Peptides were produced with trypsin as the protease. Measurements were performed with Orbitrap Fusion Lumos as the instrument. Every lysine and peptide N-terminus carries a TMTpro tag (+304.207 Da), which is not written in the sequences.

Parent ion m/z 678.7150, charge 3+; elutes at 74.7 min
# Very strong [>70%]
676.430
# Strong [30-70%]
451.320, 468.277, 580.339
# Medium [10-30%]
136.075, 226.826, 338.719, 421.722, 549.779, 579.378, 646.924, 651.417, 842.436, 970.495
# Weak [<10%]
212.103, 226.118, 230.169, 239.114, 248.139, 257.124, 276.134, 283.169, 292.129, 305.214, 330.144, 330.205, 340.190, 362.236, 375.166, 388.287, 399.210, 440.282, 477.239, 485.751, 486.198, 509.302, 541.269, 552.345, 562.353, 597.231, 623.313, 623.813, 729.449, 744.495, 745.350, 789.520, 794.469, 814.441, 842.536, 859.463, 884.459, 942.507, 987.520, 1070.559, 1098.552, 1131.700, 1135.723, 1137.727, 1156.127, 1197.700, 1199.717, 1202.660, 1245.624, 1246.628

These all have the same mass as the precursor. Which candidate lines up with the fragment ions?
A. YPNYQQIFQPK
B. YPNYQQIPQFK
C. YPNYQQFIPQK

It is C, YPNYQQFIPQK.

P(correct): 99%
Fragment annotation: 676.430: y3 | 468.277: b1 | 451.320: y1 | 842.436: b4 | 338.719: y3^2 | 136.075: Y immonium | 970.495: b5 | 579.378: y2 | 305.214: intact tag | 1098.552: b6 | 440.282: a1 | 257.124: int(QQ) | 292.129: int(YQ) | 375.166: int(PNY) | 814.441: a4 | 330.205: y3-NH3^2 | 562.353: y2-NH3 | 789.520: y4 | 1246.628: b7 iso1 | 212.103: int(PN) | 276.134: int(QF) | 226.118: int(PQ) | 1245.624: b7 | 248.139: int(QF-CO) | 1070.559: a6